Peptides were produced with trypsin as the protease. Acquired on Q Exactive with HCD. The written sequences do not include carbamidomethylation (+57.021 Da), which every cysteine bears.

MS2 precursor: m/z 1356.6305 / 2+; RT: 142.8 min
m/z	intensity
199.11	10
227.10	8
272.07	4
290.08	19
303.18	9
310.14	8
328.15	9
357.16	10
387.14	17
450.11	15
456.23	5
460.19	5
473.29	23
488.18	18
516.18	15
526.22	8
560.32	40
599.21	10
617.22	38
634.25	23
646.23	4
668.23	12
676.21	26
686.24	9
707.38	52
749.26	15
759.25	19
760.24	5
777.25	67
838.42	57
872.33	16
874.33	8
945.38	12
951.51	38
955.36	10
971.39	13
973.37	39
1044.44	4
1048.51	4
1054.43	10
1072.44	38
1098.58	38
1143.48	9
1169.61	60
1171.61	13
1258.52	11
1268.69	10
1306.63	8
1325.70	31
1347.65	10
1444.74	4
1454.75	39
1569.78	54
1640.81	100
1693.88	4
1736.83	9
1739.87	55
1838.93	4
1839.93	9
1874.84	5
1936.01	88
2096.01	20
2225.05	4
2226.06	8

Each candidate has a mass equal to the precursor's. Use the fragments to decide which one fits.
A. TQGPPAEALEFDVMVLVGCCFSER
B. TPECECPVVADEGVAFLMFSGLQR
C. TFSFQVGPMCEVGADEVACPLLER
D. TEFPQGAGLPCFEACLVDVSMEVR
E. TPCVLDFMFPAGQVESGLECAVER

Final answer: B, TPECECPVVADEGVAFLMFSGLQR.

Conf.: 99%
Identified fragments: 199.11 (b2); 227.10 (PE internal); 272.07 (EC-H2O internal); 290.08 (EC internal); 303.18 (y2); 310.14 (b3-H2O); 328.15 (b3); 357.16 (CPV internal); 387.14 (PEC internal); 450.11 (CEC internal); 460.19 (a4); 473.29 (y4); 488.18 (b4); 516.18 (PECE internal); 560.32 (y5); 599.21 (b5-H2O); 617.22 (b5); 676.21 (PECEC internal); 707.38 (y6); 749.26 (a6); 759.25 (b6-H2O); 777.25 (b6); 838.42 (y7); 945.38 (a8); 951.51 (y8); 955.36 (b8-H2O); 973.37 (b8); 1048.51 (y19^2); 1054.43 (b9-H2O); 1072.44 (b9); 1098.58 (y9); 1143.48 (b10); 1169.61 (y10); 1258.52 (b11); 1268.69 (y11); 1325.70 (y12); 1454.75 (y13); 1569.78 (y14); 1640.81 (y15); 1739.87 (y16); 1838.93 (y17); 1874.84 (b17); 1936.01 (y18); 2096.01 (y19); 2225.05 (y20); 2226.06 (y20 13C)